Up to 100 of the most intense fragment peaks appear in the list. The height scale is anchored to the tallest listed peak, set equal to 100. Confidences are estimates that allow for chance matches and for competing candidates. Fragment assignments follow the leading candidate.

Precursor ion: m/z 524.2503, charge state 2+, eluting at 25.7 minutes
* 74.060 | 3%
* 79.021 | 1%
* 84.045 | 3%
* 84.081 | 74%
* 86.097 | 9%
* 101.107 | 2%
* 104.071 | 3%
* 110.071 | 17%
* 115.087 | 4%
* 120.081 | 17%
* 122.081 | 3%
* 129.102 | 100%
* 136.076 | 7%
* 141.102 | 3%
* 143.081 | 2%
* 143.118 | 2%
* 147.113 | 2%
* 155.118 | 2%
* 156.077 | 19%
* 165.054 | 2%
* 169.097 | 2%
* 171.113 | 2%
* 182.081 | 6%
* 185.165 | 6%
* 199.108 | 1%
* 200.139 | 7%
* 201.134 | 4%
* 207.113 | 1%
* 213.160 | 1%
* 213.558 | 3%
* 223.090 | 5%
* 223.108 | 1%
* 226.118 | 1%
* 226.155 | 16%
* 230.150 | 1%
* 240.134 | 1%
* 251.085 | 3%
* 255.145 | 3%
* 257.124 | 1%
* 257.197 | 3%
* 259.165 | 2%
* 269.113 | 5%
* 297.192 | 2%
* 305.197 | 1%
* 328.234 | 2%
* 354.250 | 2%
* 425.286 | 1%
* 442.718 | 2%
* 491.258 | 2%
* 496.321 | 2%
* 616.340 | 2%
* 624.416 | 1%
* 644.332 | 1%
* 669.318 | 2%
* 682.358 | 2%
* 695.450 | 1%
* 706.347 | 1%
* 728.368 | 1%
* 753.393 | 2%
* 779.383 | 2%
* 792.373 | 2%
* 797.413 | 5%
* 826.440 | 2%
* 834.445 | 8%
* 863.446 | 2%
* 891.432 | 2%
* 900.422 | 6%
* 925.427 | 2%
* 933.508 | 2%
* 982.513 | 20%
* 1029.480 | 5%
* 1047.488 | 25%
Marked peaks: 84.081 = imm(K-NH3), 1047.488 = parent, 120.081 = imm(F), 136.076 = imm(Y), 182.081 = y1, 900.422 = y8, 269.113 = y2, 797.413 = y7, 223.090 = a2, 84.045 = imm(Q-NH3), 251.085 = b2, 779.383 = b7, 669.318 = y6, 101.107 = imm(K)
Rank 1: FCKKSGQSY
Confidence in the match: fairly high
Competing matches: nothing close
PTMs: none | Molecular formula: C46H70N12O14S | Mass error: +0.5 ppm | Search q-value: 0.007 | Source protein: ATPase WRNIP1 (WRNIP1, Q96S55) | Precursor neutral mass: 1046.486 Da

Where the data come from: Species listed for the study: Homo sapiens and Human immunodeficiency virus 1. Sample details: strain: CD4.221-C*12:02; material: B lymphoblastoid cells; treatment: HIV-1 NL4-3 PolV472A infection; genotype: virus Pol V472A mutant; time: 3 days post infection; extract: HLA class I peptides (W6/32 immunoprecipitation); fraction: even fraction pool. No protease step here; the peptides were measured undigested. The data come from Q Exactive HF.